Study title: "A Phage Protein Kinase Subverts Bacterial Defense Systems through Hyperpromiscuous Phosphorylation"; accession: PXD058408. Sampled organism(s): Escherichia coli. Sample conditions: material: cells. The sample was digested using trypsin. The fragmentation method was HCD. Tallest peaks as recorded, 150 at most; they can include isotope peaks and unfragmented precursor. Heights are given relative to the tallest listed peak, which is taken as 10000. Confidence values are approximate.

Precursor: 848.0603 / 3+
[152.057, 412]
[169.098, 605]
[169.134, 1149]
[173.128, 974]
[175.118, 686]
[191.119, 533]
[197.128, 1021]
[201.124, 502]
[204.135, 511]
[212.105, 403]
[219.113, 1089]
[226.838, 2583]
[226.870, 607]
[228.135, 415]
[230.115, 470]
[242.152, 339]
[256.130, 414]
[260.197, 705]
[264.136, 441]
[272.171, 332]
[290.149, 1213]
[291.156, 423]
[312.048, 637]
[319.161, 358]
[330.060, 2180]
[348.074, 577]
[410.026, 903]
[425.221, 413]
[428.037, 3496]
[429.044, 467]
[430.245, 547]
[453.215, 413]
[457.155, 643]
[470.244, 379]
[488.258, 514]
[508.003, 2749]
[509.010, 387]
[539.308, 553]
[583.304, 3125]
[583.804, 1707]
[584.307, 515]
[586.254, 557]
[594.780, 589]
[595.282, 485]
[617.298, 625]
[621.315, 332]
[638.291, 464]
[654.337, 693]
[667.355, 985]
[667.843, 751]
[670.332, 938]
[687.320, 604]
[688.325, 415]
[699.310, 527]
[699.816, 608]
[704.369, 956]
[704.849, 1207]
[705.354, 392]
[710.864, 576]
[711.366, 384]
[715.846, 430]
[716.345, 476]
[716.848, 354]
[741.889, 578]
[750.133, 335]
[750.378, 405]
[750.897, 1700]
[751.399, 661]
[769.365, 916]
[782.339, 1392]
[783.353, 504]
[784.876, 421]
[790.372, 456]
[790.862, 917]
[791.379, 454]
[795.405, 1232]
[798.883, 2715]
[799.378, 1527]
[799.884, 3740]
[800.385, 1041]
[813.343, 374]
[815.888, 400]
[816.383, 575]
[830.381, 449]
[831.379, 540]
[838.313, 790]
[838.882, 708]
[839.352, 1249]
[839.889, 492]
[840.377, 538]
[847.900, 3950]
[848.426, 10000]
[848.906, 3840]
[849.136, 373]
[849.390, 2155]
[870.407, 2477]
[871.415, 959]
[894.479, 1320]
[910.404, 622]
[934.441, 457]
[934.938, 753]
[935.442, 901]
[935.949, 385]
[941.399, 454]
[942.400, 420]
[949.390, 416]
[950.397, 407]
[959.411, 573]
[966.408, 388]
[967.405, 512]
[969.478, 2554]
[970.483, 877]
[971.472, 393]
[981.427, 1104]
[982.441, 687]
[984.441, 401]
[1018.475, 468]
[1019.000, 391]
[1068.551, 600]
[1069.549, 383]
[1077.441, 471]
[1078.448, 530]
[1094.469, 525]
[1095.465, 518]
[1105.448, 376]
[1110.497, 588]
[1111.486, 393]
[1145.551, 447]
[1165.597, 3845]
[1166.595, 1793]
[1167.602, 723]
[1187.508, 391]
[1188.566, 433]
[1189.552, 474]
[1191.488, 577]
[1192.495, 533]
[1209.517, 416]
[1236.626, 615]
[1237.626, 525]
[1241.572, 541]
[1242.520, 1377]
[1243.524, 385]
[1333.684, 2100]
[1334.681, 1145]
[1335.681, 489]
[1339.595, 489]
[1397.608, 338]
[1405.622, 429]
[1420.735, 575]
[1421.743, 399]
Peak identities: 175.118: y1, 539.308: y4, 654.337: y5, 769.365: y6, 870.407: y7, 969.478: y8, 1068.551: y9, 1165.597: y10, 583.304: y10++, 1236.626: y11, 1333.684: y12, 667.355: y12++, 1420.735: y13, 710.864: y13++, 586.254: b6, 959.411: b11, 212.105: y3-NH3++, 319.161: y5-NH3++, 941.399: b11-H2O, 1105.448: b12-NH3, 1191.488: b13-H2O, 1111.486: b23-H2O++, 256.130: int TGP, 583.804: y10++ M+1, 584.307: y10++ M+2, 711.366: y13++ M+1, 871.415: y7 M+1, 942.400: b11-H2O M+1, 970.483: y8 M+1, 1069.549: y9 M+1, 1166.595: y10 M+1, 1167.602: y10 M+2, 1192.495: b13-H2O M+1, 1237.626: y11 M+1, 1334.681: y12 M+1, 1335.681: y12 M+2, 1421.743: y13 M+1
Best hit: DTGPNTGGMGAYSPAPVVTDDVHQR, high, 99%
Mods: none; Chemical formula: C106H164N32O39S; Explained intensity: 26%; Bond coverage: 13 of 24; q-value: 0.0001; From protein: Phosphoribosylamine--glycine ligase (purD, Q8X612); Protein positions: 222-246; Measured neutral mass: 2541.159 Da; Residues whose order the peaks leave open: D1-T6, G7-A11, V22-Q24